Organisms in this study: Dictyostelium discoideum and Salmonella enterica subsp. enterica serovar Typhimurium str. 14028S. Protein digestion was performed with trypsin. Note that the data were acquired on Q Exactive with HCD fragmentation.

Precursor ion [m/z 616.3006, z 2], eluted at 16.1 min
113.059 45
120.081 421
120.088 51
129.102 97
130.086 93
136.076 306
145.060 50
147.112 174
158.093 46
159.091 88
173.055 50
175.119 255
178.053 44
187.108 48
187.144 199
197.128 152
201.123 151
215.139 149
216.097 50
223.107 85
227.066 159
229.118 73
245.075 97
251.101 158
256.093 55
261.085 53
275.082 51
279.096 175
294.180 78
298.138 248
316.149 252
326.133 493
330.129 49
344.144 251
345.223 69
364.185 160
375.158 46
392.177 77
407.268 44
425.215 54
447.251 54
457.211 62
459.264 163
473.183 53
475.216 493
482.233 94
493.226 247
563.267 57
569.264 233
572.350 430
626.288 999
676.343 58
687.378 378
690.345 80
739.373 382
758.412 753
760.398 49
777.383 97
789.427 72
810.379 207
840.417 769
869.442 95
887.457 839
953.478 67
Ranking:
- (fo)-SYITLGSGSYR | high
Modified residues: formylation on the N-terminus; Formula: C54H82N14O19; Monoisotopic mass: 1230.5881 Da; Mass error: -1.2 ppm; Share of listed intensity explained: 38%; Cleavages seen: 8 of 10; Measured neutral mass: 1230.587 Da; Order taken from the database: S1-Y2, S9-Y10
Fragment ions:
113.059 45 n/a
120.081 421 n/a
120.088 51 n/a
129.102 97 n/a
130.086 93 n/a
136.076 306 imm Y
145.060 50 n/a
147.112 174 n/a
158.093 46 y1-17
159.091 88 n/a
173.055 50 n/a
175.119 255 y1
178.053 44 n/a
187.108 48 n/a
187.144 199 n/a
197.128 152 n/a
201.123 151 n/a
215.139 149 n/a
216.097 50 n/a
223.107 85 n/a
227.066 159 n/a
229.118 73 n/a
245.075 97 n/a
251.101 158 a2
256.093 55 n/a
261.085 53 b2-18
275.082 51 n/a
279.096 175 b2
294.180 78 n/a
298.138 248 n/a
316.149 252 n/a
326.133 493 n/a
330.129 49 n/a
344.144 251 n/a
345.223 69 n/a
364.185 160 a3
375.158 46 n/a
392.177 77 b3
407.268 44 n/a
425.215 54 y3
447.251 54 n/a
457.211 62 n/a
459.264 163 n/a
473.183 53 n/a
475.216 493 b4-18
482.233 94 y4
493.226 247 b4
563.267 57 n/a
569.264 233 y5
572.350 430 n/a
626.288 999 y6
676.343 58 n/a
687.378 378 n/a
690.345 80 n/a
739.373 382 y7
758.412 753 n/a
760.398 49 n/a
777.383 97 n/a
789.427 72 n/a
810.379 207 n/a
840.417 769 y8
869.442 95 n/a
887.457 839 n/a
953.478 67 n/a